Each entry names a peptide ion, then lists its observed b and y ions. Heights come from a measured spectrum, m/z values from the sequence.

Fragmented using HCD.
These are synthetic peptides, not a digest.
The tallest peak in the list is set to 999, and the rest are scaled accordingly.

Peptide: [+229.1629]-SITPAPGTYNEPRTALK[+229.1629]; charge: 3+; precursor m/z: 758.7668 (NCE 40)
317.202 999 b1
376.276 390 y1
409.276 10 y5^2
430.286 709 b2
457.803 929 y6^2
489.360 210 y2
522.324 30 y7^2
531.334 879 b3
560.397 200 y3
579.346 20 y8^2
628.387 40 b4
660.877 30 y9^2
661.445 280 y4
699.424 619 b5
711.401 30 y10^2
739.912 40 y11^2
788.438 659 y12^2
807.428 20 b13^2
823.957 130 y13^2
853.498 70 b7
872.483 480 y14^2
893.470 20 b15^2
914.598 260 y6
923.007 170 y15^2
950.012 10 b16^2
954.546 90 b8
979.549 40 y16^2
1043.641 20 y7
1117.609 30 b9
1157.684 50 y8
1231.652 50 b10
1320.747 50 y9
1360.695 70 b11
1478.816 50 y11
1575.869 230 y12
1646.906 60 y13
1743.959 140 y14

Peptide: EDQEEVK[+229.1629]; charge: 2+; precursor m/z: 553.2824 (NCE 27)
245.077 20 b2
373.135 140 b3
376.276 999 y1
431.248 100 y5^2
475.344 699 y2
502.178 100 b4
604.387 500 y3
631.221 80 b5
730.289 40 b6
733.429 300 y4
861.488 30 y5

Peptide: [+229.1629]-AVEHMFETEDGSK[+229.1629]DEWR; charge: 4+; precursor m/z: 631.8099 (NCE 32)
175.119 140 y1
301.207 30 b1
333.692 999 b4^2
361.198 150 y2
399.212 300 b5^2
400.276 50 b2
472.747 130 b6^2
490.241 100 y3
529.318 589 b3
537.268 160 b7^2
553.793 480 y7^2
587.792 40 b8^2
611.307 150 y8^2
652.313 20 b9^2
665.974 30 y14^3
666.377 360 b4
675.828 150 y9^2
679.000 20 b14^3
709.827 50 b10^2
722.014 30 b15^3
726.352 440 y10^2
781.853 100 b12^2
790.873 430 y11^2
797.418 70 b5
864.407 809 y12^2
929.928 260 y13^2
1106.579 30 y7

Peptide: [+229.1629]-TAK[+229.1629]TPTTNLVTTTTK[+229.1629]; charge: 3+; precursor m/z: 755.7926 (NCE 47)
331.218 380 b1
376.276 709 y1
380.260 290 b3^2
402.255 350 b2
430.784 470 b4^2
477.323 559 y2
479.310 30 b5^2
529.834 450 b6^2
578.371 430 y3
580.358 370 b7^2
637.379 999 b8^2
679.419 280 y4
693.922 140 b9^2
759.513 250 b3
780.466 310 y5
860.561 150 b4
879.535 110 y6
1106.662 30 y8
1273.752 50 b8

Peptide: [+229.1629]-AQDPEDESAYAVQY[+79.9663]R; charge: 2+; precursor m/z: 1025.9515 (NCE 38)
175.119 180 y1
301.207 220 b1
418.149 40 y2
429.266 170 b2
544.293 999 b3
546.207 50 y3
645.276 60 y4
716.313 70 y5
770.388 50 b5
879.376 40 y6
885.415 140 b6
950.413 50 y7
1014.458 40 b7
1037.445 60 y8
1101.490 40 b8
1166.488 100 y9
1172.527 60 b9
1281.515 40 y10
1335.590 50 b10
1406.627 50 b11
1505.696 20 b12
1507.610 320 y12

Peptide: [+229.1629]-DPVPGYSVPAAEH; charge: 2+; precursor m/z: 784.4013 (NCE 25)
156.077 849 y1
285.119 240 y2
345.197 380 b1
356.156 180 y3
427.194 20 y4
442.250 20 b2
524.246 999 y5
541.318 450 b3
623.315 30 y6
695.393 20 b5
710.347 30 y7
858.456 40 b6
873.410 10 y8
945.488 90 b7
1027.484 90 y10
1044.556 360 b8
1212.646 40 b10
1223.605 50 y12
1283.683 60 b11
1412.726 60 b12

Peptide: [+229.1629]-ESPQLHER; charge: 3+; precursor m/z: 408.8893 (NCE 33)
175.119 330 y1
221.114 290 y3^2
277.656 70 y4^2
304.162 190 y2
359.213 170 b1
390.212 40 y6^2
433.728 30 y7^2
441.220 609 y3
446.245 999 b2
554.305 420 y4
671.356 310 b4
682.363 70 y5
784.440 50 b5

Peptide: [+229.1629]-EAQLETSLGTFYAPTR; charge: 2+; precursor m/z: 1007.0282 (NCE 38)
175.119 341 y1
276.167 13 y2
359.213 999 b1
373.219 354 y3
430.250 632 b2
444.257 202 y4
558.308 923 b3
607.320 139 y5
671.393 316 b4
754.388 101 y6
800.435 367 b5
855.436 51 y7
901.483 177 b6
912.457 164 y8
988.515 164 b7
1025.542 89 y9
1101.599 63 b8
1112.573 126 y10
1158.620 76 b9
1213.621 215 y11
1259.668 51 b10
1342.664 164 y12
1406.736 25 b11
1455.748 126 y13
1569.800 25 b12
1583.806 51 y14
1654.844 114 y15

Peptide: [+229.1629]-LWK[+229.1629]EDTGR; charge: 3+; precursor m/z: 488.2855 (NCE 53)
175.119 999 y1
232.140 190 y2
333.188 809 y3
343.254 370 b1
443.799 30 b3^2
448.215 70 y4
529.334 80 b2
565.834 20 b5^2
577.258 30 y5
616.358 10 b6^2

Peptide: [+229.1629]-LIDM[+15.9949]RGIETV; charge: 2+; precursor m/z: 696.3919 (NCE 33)
118.086 30 y1
219.134 80 y2
343.254 270 b1
348.177 20 y3
437.755 60 b5^2
456.338 90 b2
466.265 20 b6^2
522.807 20 b7^2
571.365 999 b3
587.329 170 b8^2
637.852 90 b9^2
674.383 100 y6
718.401 10 b4
821.419 300 y7
936.445 30 y8
1049.530 50 y9
1173.650 60 b8